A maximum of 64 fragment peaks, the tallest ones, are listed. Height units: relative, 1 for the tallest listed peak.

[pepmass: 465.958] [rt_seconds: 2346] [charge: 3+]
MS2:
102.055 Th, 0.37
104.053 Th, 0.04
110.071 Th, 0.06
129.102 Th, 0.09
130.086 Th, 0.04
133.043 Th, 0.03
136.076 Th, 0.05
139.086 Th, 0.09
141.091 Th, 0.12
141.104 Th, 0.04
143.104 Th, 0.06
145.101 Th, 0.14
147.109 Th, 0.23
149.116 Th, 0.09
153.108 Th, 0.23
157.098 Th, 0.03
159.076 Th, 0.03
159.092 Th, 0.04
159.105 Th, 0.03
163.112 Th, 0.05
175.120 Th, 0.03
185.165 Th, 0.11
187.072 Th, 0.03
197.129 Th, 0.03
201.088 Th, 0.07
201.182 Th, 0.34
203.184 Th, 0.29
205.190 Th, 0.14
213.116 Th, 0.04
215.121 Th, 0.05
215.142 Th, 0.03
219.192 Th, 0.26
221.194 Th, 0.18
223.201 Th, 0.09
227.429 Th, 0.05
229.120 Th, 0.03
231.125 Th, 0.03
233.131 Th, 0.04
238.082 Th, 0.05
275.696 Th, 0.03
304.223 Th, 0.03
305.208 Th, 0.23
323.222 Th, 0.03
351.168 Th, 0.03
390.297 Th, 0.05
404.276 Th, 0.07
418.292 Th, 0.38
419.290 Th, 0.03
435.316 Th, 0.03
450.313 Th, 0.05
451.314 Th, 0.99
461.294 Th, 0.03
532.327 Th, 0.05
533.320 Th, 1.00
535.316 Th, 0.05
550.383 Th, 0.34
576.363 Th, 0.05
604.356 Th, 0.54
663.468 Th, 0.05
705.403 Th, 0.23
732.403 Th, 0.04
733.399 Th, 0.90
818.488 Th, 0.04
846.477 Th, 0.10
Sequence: [iTRAQ8plex]-LDAELVK[iTRAQ8plex], 98%
Modified residues: an iTRAQ 8-plex tag on the N-terminus and an iTRAQ 8-plex tag on K7
Chemical formula: C49[13C]14H110N14[15N]2O18
Theoretical neutral mass: 1394.8594 Da
Cleavages seen: 6 of 6
Protein: Charged multivesicular body protein 5 (CHMP5, A0A8C2S325)
Taxon: Capra hircus
Neutral mass: 1394.852 Da
Identified fragments: y1 (451.31), y2 (550.38), y2++ (275.70), y3 (663.47), b1 (418.29), b2 (533.32), b3 (604.36), b4 (733.40), b5 (846.48), a1 (390.30), a3 (576.36), a4 (705.40), a5 (818.49), int DA-CO (159.08), int DA (187.07), imm E (102.06), whole tag (305.21)

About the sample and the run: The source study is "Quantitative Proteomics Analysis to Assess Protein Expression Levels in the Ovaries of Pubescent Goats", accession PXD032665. The material is from Capra hircus. Recorded for this sample: strain: Anhui white goat; material: ovary; itraq mix: prepubertal and pubertal ovaries. Protease used: trypsin. Instrument of acquisition: Q Exactive HF.